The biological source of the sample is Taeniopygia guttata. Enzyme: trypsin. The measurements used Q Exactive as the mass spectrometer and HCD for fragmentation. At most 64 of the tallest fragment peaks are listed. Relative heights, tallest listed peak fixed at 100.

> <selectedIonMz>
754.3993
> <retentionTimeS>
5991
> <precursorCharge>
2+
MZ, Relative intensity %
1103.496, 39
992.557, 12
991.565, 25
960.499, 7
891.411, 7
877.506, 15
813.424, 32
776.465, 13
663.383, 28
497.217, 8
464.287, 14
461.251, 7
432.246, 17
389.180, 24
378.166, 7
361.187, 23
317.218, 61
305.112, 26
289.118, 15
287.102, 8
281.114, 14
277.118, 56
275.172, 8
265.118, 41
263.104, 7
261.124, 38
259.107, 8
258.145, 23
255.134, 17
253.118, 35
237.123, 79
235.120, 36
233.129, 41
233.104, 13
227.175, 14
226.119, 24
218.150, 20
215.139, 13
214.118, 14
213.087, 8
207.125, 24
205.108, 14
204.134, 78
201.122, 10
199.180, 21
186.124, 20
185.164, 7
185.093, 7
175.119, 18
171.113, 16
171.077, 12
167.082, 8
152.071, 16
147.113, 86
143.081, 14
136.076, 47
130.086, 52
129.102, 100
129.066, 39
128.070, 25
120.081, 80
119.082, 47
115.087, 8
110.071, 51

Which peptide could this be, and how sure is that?
- AGPYQNTIGAAFVAK [99%]

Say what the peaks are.
Imm-F	120.08
b(2)+	129.07
y(1)-H2O+	129.10
y(1)-NH3+	130.09
Imm-Y	136.08
y(1)+	147.11
y(2)-NH3+	201.12
y(2)+	218.15
b(3)+	226.12
y(3)+	317.22
a(4)+	361.19
b(4)+	389.18
y(4)+	464.29
y(7)+	663.38
y(8)+	776.47
y(9)+	877.51
y(10)+	991.57

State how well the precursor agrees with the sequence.
The calculated m/z is 754.3988, so the error is +0.6 ppm.